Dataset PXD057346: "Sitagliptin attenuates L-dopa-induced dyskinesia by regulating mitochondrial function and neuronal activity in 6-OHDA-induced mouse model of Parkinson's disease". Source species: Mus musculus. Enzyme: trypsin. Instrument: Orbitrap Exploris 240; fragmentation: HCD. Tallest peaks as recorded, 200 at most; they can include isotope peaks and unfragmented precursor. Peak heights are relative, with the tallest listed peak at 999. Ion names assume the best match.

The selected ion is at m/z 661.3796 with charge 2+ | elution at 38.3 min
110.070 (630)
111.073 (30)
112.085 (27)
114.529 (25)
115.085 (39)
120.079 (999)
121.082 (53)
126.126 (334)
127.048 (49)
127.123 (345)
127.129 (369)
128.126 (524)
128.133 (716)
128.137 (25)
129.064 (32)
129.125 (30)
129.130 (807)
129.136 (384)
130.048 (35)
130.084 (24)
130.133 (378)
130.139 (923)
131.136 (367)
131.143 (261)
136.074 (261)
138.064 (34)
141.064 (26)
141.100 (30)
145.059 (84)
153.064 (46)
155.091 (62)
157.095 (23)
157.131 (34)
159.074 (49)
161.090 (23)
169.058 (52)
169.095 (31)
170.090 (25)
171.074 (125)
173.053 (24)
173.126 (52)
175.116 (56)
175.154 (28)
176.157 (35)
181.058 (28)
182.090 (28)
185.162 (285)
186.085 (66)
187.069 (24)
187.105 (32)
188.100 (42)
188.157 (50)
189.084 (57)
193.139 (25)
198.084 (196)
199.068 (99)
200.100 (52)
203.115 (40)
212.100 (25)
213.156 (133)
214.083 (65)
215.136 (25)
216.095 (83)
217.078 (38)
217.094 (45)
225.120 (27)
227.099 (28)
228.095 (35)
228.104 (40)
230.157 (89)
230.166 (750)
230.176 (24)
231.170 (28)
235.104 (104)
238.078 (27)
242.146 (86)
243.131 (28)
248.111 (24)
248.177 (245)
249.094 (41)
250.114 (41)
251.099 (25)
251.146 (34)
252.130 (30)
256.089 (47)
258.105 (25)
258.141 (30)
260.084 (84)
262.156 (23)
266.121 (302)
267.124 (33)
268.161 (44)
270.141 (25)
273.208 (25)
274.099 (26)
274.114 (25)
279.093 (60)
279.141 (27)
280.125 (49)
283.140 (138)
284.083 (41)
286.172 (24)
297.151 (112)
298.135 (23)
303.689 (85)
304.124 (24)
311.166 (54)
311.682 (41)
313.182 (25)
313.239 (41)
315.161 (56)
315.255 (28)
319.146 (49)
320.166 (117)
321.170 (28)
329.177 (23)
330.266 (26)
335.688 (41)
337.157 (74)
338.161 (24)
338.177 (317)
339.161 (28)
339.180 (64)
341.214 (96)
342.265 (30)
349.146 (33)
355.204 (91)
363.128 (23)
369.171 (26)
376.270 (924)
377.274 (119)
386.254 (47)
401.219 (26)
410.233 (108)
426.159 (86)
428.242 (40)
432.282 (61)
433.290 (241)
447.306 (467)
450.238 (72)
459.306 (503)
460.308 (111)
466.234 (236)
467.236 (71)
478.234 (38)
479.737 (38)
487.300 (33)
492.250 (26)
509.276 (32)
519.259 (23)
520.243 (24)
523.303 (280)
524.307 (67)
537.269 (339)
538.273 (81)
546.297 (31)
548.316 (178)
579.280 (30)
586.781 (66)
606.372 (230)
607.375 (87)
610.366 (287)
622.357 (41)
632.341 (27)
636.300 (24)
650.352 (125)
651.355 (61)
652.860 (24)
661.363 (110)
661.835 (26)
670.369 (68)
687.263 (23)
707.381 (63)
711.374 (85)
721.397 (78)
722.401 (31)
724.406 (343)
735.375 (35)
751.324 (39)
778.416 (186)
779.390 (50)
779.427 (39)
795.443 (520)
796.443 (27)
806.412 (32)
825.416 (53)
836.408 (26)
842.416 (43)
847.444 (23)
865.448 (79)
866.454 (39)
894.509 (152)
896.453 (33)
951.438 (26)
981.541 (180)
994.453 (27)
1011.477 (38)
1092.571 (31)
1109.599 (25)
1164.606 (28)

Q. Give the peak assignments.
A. tag reporter 126.126; tag reporter 127.123; tag reporter 127.129; tag reporter 128.126; tag reporter 128.133; tag reporter 128.137; tag reporter 129.125; tag reporter 129.130; tag reporter 129.136; tag reporter 130.133; tag reporter 130.139; tag reporter 131.136; tag reporter 131.143; imm Y 136.074; a2 185.162; b2 213.156; whole tag 230.166; whole tag isotope 231.170; int. SVA 258.141; int. QSV-H2O 297.151; int. IQS-H2O 311.166; int. QSV 315.161; int. IQS 329.177; b3 341.214; int. ANY 349.146; y1 376.270; y1 isotope 377.274; b4-H2O 410.233; b4 428.242; y2 447.306; y8-H2O^2 546.297; y3 610.366; precursor-NH3^2 652.860; y4-NH3 707.381; y4 724.406; y5-NH3 778.416; y5-NH3 isotope 779.427; y5 795.443; y5 isotope 796.443; y6 894.509; y7 981.541; y8-NH3 1092.571; y8 1109.599

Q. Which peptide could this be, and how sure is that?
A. VIQSVANYAK[+229.1629] - 99%